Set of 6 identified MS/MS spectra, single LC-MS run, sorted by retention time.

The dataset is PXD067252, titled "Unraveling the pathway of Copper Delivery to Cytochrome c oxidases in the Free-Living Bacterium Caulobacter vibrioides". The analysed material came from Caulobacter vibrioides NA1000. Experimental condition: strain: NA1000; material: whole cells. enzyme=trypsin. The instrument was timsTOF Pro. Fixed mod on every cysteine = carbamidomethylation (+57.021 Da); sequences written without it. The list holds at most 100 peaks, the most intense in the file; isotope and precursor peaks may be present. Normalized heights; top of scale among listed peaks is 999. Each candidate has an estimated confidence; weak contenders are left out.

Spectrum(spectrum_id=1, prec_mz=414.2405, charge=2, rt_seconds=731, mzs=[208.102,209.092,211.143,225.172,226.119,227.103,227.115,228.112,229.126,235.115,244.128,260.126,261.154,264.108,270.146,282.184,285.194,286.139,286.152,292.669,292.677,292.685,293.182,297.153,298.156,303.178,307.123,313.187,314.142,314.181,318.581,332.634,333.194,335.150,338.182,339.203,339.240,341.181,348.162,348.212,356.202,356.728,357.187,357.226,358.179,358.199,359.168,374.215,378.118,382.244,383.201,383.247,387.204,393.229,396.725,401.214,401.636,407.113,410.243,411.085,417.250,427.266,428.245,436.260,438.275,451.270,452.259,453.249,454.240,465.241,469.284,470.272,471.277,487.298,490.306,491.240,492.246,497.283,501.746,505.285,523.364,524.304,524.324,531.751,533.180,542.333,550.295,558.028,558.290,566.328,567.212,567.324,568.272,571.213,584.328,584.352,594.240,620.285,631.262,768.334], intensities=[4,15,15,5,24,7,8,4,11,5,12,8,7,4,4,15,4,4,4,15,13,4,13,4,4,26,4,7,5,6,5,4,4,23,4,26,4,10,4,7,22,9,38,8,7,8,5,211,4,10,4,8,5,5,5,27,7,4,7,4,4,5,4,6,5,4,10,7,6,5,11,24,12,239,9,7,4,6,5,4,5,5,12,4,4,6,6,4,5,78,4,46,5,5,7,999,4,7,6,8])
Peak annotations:
y3+ 303.178
y4+ 374.215
y5+ 487.298
y6+ 584.352
y6++ 292.677
y7++ 356.728
b2+ 244.128
b3+ 341.181
y2-NH3+ 229.126
y3-NH3+ 286.152
y4-H2O+ 356.202
y4-NH3+ 357.187
y5-NH3+ 470.272
y6-NH3+ 567.324
y7-NH3++ 348.212
b2-H2O+ 226.119
b2-NH3+ 227.103
b4-H2O+ 436.260
a3+ 313.187
int PL 211.143
int PLAG 339.203
int KPL 339.240
int PLAGA 410.243
y7++ 13C 357.226
y5-NH3+ 13C 471.277
Proposed peptide: DKPLAGAR (firm, 99%)
Precursor neutral mass: 826.466 Da

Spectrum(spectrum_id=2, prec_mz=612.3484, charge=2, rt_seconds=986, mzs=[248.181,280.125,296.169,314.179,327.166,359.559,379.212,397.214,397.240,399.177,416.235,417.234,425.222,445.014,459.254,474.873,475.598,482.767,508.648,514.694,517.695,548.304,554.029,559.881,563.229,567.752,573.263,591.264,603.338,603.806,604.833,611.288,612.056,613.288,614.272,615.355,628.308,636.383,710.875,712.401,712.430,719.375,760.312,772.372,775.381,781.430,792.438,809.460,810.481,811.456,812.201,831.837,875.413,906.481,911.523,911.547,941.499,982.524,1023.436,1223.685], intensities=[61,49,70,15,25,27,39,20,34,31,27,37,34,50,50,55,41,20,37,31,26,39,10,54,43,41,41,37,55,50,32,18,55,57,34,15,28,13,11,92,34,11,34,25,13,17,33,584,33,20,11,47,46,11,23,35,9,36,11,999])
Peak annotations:
y6+ 615.355
y7+ 712.401
y8+ 809.460
y11++ 548.304
b3+ 314.179
y8-NH3+ 792.438
y10-NH3++ 482.767
b3-H2O+ 296.169
b4-H2O+ 397.214
prec-H2O++ 603.338
prec+ 1223.685
Proposed peptide: KNATPPGQAALR (good, 90%)
Precursor neutral mass: 1222.682 Da

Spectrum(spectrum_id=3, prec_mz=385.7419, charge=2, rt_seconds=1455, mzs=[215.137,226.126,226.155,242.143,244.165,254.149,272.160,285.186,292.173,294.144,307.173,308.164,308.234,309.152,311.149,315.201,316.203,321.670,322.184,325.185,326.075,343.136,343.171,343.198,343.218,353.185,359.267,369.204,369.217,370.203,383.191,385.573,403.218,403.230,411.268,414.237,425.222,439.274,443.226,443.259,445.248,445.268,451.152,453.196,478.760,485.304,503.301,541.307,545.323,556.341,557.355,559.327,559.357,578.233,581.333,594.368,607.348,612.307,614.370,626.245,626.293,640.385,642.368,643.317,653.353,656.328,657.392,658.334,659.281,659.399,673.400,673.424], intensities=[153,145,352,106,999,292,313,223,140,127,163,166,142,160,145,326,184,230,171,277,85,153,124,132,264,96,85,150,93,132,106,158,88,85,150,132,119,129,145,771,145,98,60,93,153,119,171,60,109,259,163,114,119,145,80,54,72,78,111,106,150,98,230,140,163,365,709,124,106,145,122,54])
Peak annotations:
y2+ 244.165
y3+ 315.201
y5+ 443.259
y6+ 556.341
y7+ 657.392
b2+ 215.137
y2-H2O+ 226.155
y4-NH3+ 369.217
int TLG-H2O 254.149
int TLG 272.160
int TLGA 343.198
Proposed peptide: LTLGAAPK (firm, 99%)
Precursor neutral mass: 769.469 Da

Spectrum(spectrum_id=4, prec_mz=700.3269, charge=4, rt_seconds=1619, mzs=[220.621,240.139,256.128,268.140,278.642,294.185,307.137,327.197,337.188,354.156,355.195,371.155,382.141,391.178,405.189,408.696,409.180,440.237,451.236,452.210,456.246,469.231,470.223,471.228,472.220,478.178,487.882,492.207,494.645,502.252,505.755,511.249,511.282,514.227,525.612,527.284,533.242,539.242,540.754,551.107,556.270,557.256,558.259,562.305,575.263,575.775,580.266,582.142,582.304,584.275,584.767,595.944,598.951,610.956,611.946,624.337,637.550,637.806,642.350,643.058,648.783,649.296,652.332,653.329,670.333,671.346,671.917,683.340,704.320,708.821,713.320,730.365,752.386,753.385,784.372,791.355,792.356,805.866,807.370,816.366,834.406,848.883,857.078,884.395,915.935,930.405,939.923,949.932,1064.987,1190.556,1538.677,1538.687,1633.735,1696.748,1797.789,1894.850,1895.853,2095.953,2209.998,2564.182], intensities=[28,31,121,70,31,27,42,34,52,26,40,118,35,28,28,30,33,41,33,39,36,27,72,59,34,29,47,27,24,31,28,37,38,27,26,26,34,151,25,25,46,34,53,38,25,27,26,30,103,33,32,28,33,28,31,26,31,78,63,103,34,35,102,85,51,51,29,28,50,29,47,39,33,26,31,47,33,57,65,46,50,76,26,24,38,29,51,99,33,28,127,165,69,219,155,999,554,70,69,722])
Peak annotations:
y4+ 440.237
y4++ 220.621
y5+ 511.282
y6+ 582.304
y8+ 816.366
y8++ 408.696
y11++ 584.275
y12++ 648.783
y14+ 1538.677
y16+ 1696.748
y16++ 848.883
y17+ 1797.789
y18+ 1894.850
y21+ 2209.998
y25+ 2564.182
b7+ 704.320
b8+ 791.355
y8-CH4SO+ 752.386
y11-H2O++ 575.263
b5-H2O+ 472.220
int PAS 256.128
int PASV 355.195
int PASVD 470.223
int PASVDS 557.256
y8-CH4SO+ 13C 753.385
b8+ 13C 792.356
y18+ 13C 1895.853
Proposed peptide: AYPASVDSIPTSANQEDHVSM[Oxidation]AAHGAR (firm, 99%)
Precursor neutral mass: 2797.278 Da

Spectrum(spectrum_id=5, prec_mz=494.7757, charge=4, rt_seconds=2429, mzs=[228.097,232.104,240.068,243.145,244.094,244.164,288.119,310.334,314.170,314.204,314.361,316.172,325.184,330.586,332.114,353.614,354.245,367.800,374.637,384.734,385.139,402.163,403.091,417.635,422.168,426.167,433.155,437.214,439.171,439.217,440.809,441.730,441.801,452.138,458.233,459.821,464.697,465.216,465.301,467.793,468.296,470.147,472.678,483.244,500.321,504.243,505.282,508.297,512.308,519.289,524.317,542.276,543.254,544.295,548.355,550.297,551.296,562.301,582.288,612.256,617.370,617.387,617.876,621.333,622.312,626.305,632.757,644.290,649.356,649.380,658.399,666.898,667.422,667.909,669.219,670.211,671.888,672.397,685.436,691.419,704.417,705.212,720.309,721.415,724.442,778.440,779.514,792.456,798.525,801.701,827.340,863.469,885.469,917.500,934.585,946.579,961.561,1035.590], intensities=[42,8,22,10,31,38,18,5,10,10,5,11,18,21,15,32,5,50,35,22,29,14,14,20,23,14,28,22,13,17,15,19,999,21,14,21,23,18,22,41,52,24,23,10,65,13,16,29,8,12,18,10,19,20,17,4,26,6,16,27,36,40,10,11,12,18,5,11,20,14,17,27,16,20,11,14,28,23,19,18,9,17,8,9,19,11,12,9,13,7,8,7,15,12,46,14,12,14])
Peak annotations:
y2+ 244.164
y5+ 500.321
y9+ 934.585
y9++ 467.793
y12++ 617.370
y13++ 666.898
b5+ 402.163
b7+ 644.290
y7-NH3+ 667.422
y12++ 13C 617.876
Proposed peptide: GASDAELVDAIHLAIGAKPK (good, 90%)
Precursor neutral mass: 1975.074 Da

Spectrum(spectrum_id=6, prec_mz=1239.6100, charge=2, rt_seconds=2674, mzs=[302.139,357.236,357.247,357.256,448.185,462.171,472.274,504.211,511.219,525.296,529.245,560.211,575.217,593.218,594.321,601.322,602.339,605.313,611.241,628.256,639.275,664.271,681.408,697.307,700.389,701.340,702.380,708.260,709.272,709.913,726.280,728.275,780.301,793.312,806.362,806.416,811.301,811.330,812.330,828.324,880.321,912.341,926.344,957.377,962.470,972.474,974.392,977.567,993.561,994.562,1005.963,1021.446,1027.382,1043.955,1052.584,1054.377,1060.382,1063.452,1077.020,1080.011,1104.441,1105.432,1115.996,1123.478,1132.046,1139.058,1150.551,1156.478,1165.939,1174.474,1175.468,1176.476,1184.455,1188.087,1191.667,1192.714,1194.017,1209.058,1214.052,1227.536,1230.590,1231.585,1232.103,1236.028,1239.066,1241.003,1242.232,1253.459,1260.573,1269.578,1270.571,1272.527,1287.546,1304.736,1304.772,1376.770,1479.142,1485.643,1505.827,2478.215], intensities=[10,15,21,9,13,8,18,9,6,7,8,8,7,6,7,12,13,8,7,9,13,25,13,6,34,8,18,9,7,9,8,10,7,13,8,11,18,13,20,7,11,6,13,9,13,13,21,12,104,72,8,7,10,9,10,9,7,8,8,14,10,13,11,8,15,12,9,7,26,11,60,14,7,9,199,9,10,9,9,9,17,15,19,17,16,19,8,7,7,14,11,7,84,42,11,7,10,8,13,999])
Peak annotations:
y3+ 357.247
y4+ 472.274
y5+ 601.322
y6+ 700.389
y9+ 993.561
y11+ 1191.667
y12+ 1304.736
b4+ 511.219
b7+ 811.330
b8+ 974.392
b10+ 1174.474
b11+ 1287.546
b13+ 1485.643
b7-H2O+ 793.312
b8-NH3+ 957.377
b10-H2O+ 1156.478
prec-H2O++ 1230.590
prec+ 2478.215
y9+ 13C 994.562
Proposed peptide: FTFDDGQYEALPTPPVVEDPLK (good, 90%)
Precursor neutral mass: 2477.205 Da